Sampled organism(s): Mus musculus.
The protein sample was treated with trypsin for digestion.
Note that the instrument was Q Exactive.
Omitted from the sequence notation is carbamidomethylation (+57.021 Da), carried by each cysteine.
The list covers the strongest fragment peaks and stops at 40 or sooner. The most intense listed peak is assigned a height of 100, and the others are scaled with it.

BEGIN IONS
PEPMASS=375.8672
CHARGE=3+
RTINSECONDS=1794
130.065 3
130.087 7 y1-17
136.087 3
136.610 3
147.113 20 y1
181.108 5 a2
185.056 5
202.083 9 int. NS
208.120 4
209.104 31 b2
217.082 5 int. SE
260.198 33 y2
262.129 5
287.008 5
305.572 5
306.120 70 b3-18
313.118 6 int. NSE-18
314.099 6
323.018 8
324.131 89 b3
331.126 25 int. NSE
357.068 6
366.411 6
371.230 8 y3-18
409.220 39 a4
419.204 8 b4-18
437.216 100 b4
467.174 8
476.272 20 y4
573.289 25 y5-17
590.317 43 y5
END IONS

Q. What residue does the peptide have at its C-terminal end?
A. Residue: lysine (K).

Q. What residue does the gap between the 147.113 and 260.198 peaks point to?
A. The gap is 113.085, which matches leucine or isoleucine (L/I), residue mass 113.084.

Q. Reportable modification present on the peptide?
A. No modification to report.

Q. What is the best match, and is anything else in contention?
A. HADLVNSELK, probability 99%

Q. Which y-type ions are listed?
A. y1, y2, y4 and y5.

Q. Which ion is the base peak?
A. m/z 437.216 corresponds to b4, i.e. the first 4 residues (HADL), charge 1+.

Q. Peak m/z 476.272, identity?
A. The identity of the m/z 476.272 peak is y4: the last 4 residues (SELK), charge 1+.

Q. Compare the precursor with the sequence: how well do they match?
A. Taking 375.8681 as the calculated m/z, the error equals -2.5 ppm.